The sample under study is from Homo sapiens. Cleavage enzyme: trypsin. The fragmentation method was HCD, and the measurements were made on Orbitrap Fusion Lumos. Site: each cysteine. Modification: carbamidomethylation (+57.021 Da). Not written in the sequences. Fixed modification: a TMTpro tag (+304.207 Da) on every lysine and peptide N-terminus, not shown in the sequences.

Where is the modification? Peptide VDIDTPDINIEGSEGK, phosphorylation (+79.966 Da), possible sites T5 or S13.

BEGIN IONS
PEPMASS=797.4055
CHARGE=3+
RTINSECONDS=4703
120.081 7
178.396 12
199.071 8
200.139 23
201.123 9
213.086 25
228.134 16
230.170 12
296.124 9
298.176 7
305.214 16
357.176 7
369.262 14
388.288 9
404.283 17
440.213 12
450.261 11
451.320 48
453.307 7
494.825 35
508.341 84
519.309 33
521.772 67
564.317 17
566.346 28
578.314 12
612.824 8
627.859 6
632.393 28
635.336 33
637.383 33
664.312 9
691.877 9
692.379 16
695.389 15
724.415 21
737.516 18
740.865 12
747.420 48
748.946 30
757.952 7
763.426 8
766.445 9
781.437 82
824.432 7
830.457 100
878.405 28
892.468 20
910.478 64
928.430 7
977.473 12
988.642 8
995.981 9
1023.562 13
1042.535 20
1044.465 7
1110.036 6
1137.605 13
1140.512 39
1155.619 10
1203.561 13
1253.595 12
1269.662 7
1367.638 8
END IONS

Supporting ion data: y5 at 781.437, y6 at 910.478 and b7 at 1140.512. Fit: T5, not S13. Position of the modification: T5. Written out: VDIDT[Phospho]PDINIEGSEGK.

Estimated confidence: 99%
Marked peaks:
mz,ion
451.320,y1
508.341,y2
637.383,y3
724.415,y4
781.437,y5
910.478,y6
1023.562,y7
1137.605,y8
404.283,b1
519.309,b2
632.393,b3
747.420,b4
928.430,b5
1140.512,b7
1253.595,b8
1367.638,b9
763.426,y5-H2O
892.468,y6-H2O
830.457,b5-H3PO4
1042.535,b7-H3PO4
1155.619,b8-H3PO4
1269.662,b9-H3PO4
200.139,int IN-CO
213.086,int PD
228.134,int IN
357.176,int NIE
440.213,int PDIN
305.214,intact tag